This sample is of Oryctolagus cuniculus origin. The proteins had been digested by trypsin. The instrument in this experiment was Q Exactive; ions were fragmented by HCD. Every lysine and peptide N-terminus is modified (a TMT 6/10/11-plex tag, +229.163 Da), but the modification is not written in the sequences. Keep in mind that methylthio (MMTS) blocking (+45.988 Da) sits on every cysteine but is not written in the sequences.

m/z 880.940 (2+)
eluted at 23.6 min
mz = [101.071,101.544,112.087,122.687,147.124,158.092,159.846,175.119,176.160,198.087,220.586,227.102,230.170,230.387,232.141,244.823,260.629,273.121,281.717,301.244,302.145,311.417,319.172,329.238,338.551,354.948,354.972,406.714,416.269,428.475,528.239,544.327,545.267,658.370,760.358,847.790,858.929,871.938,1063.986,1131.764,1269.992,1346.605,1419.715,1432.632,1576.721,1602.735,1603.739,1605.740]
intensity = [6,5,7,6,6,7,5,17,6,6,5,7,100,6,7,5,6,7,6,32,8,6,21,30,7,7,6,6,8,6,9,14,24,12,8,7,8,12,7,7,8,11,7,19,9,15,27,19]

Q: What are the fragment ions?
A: 175.12 -> y1 +R | 232.14 -> y2 +G | 319.17 -> y3 +S | 545.27 -> y5 +PE | 760.36 -> y7 +TN | 1432.63 -> y14 | 329.24 -> b1 +V | 416.27 -> b2 +S | 544.33 -> b4 +GA | 658.37 -> b5 +N | 158.09 -> y1-NH3 | 302.15 -> y3-NH3 | 528.24 -> y5-NH3 | 301.24 -> a1 | 871.94 -> precursor-H2O 2+ | 273.12 -> int(ANS) | 101.07 -> immonium Q | 112.09 -> immonium R-NH3 | 230.17 -> cleaved tag

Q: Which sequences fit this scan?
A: VSGANSQQTNPESGR
Estimated probability: 99%